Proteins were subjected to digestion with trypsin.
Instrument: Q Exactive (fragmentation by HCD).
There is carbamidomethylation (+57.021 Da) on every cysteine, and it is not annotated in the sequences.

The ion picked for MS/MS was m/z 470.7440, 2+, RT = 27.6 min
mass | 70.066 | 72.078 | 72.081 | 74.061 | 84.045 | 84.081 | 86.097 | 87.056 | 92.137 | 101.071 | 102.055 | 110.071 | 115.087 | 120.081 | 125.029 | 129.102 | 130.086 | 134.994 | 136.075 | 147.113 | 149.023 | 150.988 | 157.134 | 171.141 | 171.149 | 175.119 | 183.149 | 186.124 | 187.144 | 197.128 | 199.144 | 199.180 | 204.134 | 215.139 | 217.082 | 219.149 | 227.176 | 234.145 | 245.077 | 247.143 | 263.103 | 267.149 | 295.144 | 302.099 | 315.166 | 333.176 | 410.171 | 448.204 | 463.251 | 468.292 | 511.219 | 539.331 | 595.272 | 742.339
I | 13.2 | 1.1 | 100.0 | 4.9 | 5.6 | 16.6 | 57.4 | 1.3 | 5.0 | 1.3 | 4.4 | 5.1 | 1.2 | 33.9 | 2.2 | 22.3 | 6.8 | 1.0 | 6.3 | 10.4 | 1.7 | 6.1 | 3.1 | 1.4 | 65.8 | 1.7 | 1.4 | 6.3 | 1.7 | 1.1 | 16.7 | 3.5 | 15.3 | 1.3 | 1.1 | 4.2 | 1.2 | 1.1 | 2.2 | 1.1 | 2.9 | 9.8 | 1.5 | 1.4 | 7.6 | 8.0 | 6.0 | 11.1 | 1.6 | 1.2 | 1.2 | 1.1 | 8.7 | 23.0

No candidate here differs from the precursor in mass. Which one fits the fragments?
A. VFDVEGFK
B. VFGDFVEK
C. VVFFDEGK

C, sequence VVFFDEGK. How many b and y ions match? 2 for A, 2 for B and 7 for C.

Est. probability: 0.99
Fragment matches: [(72.081, "imm. V"), (84.045, "imm. E-H2O"), (84.081, "imm. K-NH3"), (102.055, "imm. E"), (120.081, "imm. F"), (129.102, "y1-H2O"), (130.086, "y1-NH3"), (147.113, "y1"), (171.149, "a2"), (186.124, "y2-H2O"), (199.144, "b2"), (204.134, "y2"), (217.082, "internal DE-CO"), (219.149, "internal VF-CO"), (245.077, "internal DE"), (247.143, "internal VF"), (263.103, "internal FD"), (267.149, "internal FF-CO"), (295.144, "internal FF"), (302.099, "internal DEG"), (315.166, "y3-H2O"), (333.176, "y3"), (410.171, "internal FFD"), (448.204, "y4"), (595.272, "y5"), (742.339, "y6")]